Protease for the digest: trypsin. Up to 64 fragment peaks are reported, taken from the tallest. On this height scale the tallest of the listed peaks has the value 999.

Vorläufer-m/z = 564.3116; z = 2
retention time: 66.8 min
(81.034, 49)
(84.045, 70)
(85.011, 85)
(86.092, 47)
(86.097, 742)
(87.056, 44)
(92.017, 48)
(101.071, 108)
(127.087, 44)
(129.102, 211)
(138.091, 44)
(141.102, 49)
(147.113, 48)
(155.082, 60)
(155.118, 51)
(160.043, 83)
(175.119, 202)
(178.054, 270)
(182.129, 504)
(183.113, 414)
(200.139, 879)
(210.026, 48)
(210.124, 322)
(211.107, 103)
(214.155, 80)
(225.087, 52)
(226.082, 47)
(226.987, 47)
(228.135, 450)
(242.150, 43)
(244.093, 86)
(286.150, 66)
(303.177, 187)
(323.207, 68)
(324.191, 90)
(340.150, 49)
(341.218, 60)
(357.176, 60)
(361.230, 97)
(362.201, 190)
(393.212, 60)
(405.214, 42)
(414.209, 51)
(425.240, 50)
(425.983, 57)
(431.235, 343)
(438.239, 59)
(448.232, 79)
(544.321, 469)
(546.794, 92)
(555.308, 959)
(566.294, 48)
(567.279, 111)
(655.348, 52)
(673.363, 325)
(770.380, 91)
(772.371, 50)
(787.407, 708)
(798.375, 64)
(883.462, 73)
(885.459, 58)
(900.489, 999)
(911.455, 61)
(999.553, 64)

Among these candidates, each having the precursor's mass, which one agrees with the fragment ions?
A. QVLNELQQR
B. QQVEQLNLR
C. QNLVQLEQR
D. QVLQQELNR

Selected: A, QVLNELQQR.

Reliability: near certain, 99%
Peak annotations:
| m/z | ion |
|---|---|
| 175.12 | y1 |
| 303.18 | y2 |
| 431.24 | y3 |
| 544.32 | y4 |
| 673.36 | y5 |
| 787.41 | y6 |
| 900.49 | y7 |
| 999.55 | y8 |
| 228.14 | b2 |
| 341.22 | b3 |
| 286.15 | y2-NH3 |
| 414.21 | y3-NH3 |
| 655.35 | y5-H2O |
| 770.38 | y6-NH3 |
| 883.46 | y7-NH3 |
| 210.12 | b2-H2O |
| 211.11 | b2-NH3 |
| 323.21 | b3-H2O |
| 324.19 | b3-NH3 |
| 438.24 | b4-NH3 |
| 566.29 | b5-H2O |
| 567.28 | b5-NH3 |
| 101.07 | a1 |
| 200.14 | a2 |
| 555.31 | prec-H2O²⁺ |
| 214.16 | LQ-CO internal |
| 226.08 | NE-H2O internal |
| 242.15 | LQ internal |
| 244.09 | NE internal |
| 357.18 | LNE internal |
| 84.05 | immonium E-H2O |
| 86.10 | immonium L/I |
| 87.06 | immonium N |